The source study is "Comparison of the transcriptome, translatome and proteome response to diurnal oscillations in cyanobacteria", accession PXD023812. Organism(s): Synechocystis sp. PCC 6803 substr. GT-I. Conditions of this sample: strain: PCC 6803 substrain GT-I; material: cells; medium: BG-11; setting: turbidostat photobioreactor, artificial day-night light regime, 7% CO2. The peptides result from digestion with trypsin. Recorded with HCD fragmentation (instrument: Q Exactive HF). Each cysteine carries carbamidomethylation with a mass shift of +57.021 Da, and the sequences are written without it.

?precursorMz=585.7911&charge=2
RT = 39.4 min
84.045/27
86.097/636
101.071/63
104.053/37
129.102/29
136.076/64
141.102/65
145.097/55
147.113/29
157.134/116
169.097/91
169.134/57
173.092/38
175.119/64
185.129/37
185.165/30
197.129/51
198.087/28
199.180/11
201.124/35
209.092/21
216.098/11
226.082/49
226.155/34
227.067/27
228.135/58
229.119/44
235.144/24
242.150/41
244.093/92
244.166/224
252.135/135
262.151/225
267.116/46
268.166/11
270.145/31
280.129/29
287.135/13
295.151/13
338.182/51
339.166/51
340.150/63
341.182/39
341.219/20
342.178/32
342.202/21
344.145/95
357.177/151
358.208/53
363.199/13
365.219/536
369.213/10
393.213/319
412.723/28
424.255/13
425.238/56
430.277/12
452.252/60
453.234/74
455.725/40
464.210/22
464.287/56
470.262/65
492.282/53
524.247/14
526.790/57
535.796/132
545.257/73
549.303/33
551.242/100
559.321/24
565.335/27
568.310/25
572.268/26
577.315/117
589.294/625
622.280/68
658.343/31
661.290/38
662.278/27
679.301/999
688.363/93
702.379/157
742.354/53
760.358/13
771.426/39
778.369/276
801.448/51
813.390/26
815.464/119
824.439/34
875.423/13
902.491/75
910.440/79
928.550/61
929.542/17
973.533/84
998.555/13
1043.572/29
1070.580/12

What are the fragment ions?
y1+ 175.119, y2+ 262.151, y4+ 464.210, y5+ 551.242, y6+ 622.280, y7+ 679.301, y7++ 340.150, y8+ 778.369, b2+ 209.092, b3+ 280.129, b4+ 393.213, b5+ 492.282, b6+ 549.303, y7-H2O+ 661.290, y7-NH3+ 662.278, y8-H2O+ 760.358, a1+ 84.045, a3+ 252.135, a4+ 365.219, a5+ 464.287, internal GAS-H2O 198.087, internal GAS 216.098, internal VGA 228.135, internal ALVG 341.219, L/I immonium 86.097, Q immonium 101.071

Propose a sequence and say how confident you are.
[Gln->pyro-Glu]-QPALVGASSDSR 99%
Likely co-fragmented peptide: QDLLIPETSR/2 at m/z 586.32, with b2+ 244.093, b3+ 357.177, y3+ 363.199, b4+ 470.262, y5+ 589.294, y6+ 702.379, y7+ 815.464, y8+ 928.550, y9+ 1043.572